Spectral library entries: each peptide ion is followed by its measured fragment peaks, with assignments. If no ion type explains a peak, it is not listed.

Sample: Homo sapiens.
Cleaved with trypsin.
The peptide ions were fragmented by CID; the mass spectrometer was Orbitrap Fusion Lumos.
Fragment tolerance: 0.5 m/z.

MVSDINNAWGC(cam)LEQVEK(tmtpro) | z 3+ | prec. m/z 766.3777
451.3:45% y1
546.2:8% b5
562.3:8% y2-H2O
563.1:4% y2-H2O isotope
580.3:100% y2
581.5:22% y2 isotope
634.0:48% y8++
679.3:20% y3
726.8:45% y9++
745.7:9% b13++
757.3:7% b7-NH3
758.1:4% b7-NH3 isotope
774.3:5% b7
807.4:4% y4
810.1:18% b14++
845.3:20% b8
846.3:8% b8 isotope
859.9:90% b15++
867.5:12% y12-H2O++
876.5:24% y12++
923.9:16% b16++ or y13-H2O++
1031.5:25% b9
1361.6:4% b12
Conf.: 99%

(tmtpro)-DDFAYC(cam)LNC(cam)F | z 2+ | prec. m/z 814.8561
326.2:18% y2
423.0:6% y3-NH3
440.1:19% y3
536.2:8% y4-NH3
553.2:12% y4
682.3:13% b3
696.2:18% y5-NH3
713.2:67% y5
714.1:5% y5 isotope
753.3:42% b4
754.5:3% b4 isotope
805.9:17% p-H2O++
876.3:27% y6
916.5:100% b5
947.4:10% y7
1076.5:30% b6
1189.6:62% b7
1303.5:40% b8
1304.4:6% b8 isotope
Conf.: 99%

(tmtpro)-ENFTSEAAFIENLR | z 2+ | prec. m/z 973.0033
402.2:19% y3
406.1:7% a1
434.2:36% b1
644.2:19% y5
667.3:24% a3
695.2:35% b3
768.3:9% a4
791.3:45% y6
796.3:19% b4
862.5:26% y7
933.5:63% y8
934.6:12% y8 isotope
964.1:76% p-H2O++
994.5:7% b6-H2O
1012.4:36% b6
1062.5:14% y9
1083.3:27% b7
1149.5:36% y10
1154.4:58% b8
1250.5:48% y11
1251.5:20% y11 isotope
1301.5:38% b9
1397.6:22% y12
1414.6:39% b10
1511.7:100% y13
1543.7:36% b11
1640.7:15% b12-NH3
1770.7:30% b13
Conf.: 99%

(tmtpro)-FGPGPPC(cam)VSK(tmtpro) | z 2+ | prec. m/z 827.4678
424.3:31% a1
451.2:31% y1
452.2:74% b1
509.1:50% b2
510.2:6% b2 isotope
538.3:43% y2
573.4:13% y8++
601.8:25% y9++
637.4:10% y3
663.3:53% b4
664.4:6% b4 isotope
818.3:19% p-H2O++
894.4:23% y5
991.4:61% y6
1017.4:11% b7
1048.6:14% y7
1116.5:53% b8
1145.5:92% y8
1202.6:100% y9
Conf.: 99%